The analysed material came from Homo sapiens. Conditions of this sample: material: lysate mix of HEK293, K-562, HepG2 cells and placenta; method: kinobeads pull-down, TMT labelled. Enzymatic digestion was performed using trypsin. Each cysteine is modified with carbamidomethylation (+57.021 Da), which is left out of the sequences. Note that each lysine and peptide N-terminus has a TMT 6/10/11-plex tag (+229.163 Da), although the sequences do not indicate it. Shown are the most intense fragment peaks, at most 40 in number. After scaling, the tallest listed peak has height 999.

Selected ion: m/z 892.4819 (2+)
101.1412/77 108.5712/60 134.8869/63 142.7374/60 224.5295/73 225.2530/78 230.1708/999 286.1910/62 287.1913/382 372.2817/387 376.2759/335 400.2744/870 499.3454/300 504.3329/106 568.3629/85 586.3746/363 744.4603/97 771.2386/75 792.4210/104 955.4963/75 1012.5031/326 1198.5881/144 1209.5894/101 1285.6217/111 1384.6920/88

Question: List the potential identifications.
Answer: GIVSWGYGCAQK
Probability correct: 99%
Also possible: nothing close

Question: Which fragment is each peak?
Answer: 230.1708 whole tag, 287.1913 b1, 372.2817 a2, 376.2759 y1, 400.2744 b2, 499.3454 b3, 504.3329 y2, 568.3629 b4-H2O, 586.3746 b4, 792.4210 y5, 955.4963 y6, 1012.5031 y7, 1198.5881 y8, 1209.5894 b9, 1285.6217 y9, 1384.6920 y10

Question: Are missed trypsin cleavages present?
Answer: The peptide contains none.